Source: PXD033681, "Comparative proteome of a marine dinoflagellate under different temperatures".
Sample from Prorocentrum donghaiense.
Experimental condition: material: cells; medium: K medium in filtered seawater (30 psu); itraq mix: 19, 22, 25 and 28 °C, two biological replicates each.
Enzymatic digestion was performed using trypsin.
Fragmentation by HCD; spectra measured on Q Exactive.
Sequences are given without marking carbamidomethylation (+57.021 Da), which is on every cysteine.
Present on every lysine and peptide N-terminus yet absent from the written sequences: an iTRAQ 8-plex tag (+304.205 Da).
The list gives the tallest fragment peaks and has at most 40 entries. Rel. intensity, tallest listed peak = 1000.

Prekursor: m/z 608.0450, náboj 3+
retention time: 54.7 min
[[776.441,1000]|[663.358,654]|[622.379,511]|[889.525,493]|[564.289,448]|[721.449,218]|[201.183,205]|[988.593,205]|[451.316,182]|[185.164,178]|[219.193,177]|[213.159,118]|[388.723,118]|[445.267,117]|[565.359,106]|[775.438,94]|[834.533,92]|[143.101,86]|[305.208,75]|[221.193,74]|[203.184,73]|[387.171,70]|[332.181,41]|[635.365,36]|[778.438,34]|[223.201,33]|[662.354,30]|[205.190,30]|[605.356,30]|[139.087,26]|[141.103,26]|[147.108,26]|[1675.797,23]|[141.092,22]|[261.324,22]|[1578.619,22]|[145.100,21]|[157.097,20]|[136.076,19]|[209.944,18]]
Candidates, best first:
1. GTDVVIVLVGNK, probability 0.99
PTMs: only the fixed ones; Elemental formula: C68[13C]14H144N20[15N]2O23; Theoretical neutral mass: 1821.1185 Da; Bonds covered: 7 of 11; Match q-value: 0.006; From protein: Uncharacterized protein (PCOR1329_LOCUS39044, A0ABN9TH65); Position in protein: 119-130; Order not fixed by the main ion series: G1-V5
Identified fragments:
[[776.441,1000] b5+|[663.358,654] ?|[622.379,511] y3+|[889.525,493] b6+|[564.289,448] ?|[721.449,218] y4+|[201.183,205] ?|[988.593,205] b7+|[451.316,182] y1+|[185.164,178] int(VI-CO)|[219.193,177] ?|[213.159,118] int(VI)|[388.723,118] ?|[445.267,117] b2-H2O+|[565.359,106] y2+|[775.438,94] ?|[834.533,92] y5+|[143.101,86] ?|[305.208,75] ?|[221.193,74] ?|[203.184,73] ?|[387.171,70] ?|[332.181,41] ?|[635.365,36] ?|[778.438,34] ?|[223.201,33] ?|[662.354,30] ?|[205.190,30] ?|[605.356,30] y3-NH3+|[139.087,26] ?|[141.103,26] ?|[147.108,26] ?|[1675.797,23] ?|[141.092,22] ?|[261.324,22] ?|[1578.619,22] ?|[145.100,21] ?|[157.097,20] int(VG)|[136.076,19] ?|[209.944,18] ?]